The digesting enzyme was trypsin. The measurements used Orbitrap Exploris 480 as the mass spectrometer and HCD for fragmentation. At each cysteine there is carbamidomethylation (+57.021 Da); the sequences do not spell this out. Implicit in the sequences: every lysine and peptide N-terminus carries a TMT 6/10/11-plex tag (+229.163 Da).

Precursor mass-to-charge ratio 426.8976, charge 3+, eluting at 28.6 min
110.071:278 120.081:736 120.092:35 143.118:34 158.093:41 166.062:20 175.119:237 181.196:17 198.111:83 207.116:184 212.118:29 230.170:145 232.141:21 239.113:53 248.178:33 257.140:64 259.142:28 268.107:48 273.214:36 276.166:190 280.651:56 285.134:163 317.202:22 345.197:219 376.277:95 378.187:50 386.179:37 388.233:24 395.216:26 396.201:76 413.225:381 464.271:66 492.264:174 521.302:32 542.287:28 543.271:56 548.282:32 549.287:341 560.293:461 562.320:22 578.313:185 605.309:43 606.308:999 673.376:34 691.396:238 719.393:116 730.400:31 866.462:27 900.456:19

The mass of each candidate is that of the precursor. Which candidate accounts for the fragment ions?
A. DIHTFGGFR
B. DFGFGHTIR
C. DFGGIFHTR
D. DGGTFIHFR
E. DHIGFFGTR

C: DFGGIFHTR.

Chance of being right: 99%
Ion assignments: b4 (606.308), immonium F (120.081), y4 (560.293), y3 (413.225), b3 (549.287), immonium H (110.071), a5 (691.396), y1 (175.119), b1 (345.197), y2 (276.166), a4 (578.313), y3++ (207.116), b2 (492.264), internal-FH (285.134), whole tag (230.170), b5 (719.393), y3-H2O++ (198.111), y3-NH3 (396.201), a2 (464.271), internal-FH-CO (257.140), y4-NH3 (543.271), y4++ (280.651), internal-HT (239.113), y1-NH3 (158.093), internal-FHT (386.179), y5 (673.376), y6 (730.400), y2-NH3 (259.142), y4-H2O (542.287), b6 (866.462), y3-H2O (395.216), a1 (317.202)